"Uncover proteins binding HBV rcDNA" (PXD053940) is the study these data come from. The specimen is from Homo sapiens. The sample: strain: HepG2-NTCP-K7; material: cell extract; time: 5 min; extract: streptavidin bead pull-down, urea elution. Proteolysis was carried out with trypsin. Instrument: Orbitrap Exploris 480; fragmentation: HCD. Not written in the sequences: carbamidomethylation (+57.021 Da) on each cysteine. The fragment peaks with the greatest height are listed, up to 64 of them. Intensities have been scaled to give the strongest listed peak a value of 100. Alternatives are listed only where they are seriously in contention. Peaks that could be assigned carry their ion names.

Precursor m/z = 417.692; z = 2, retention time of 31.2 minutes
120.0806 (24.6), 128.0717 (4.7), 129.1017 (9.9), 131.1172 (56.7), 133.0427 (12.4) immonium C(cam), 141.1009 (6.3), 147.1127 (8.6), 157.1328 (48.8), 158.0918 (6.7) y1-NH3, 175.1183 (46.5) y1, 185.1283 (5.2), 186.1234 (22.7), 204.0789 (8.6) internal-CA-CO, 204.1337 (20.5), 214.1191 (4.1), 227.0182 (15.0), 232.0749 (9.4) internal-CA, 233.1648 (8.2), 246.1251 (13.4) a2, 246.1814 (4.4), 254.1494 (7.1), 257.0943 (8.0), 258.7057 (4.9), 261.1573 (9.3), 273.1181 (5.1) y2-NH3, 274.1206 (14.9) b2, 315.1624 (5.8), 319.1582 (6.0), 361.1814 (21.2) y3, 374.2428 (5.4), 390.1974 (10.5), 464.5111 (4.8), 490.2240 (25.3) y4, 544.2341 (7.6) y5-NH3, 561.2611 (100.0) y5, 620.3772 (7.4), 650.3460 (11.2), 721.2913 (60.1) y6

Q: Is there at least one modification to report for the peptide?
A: Modifications to report: none.

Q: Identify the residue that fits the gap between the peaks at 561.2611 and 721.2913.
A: The spacing comes out at 160.0302. That corresponds to cysteine (C) with carbamidomethylation, residue mass 160.0306.

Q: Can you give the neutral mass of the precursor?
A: Take the m/z, subtract 1.00728, multiply what remains by 2, and you get 833.369 Da.

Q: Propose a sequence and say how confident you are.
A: LCAEADR [0.99]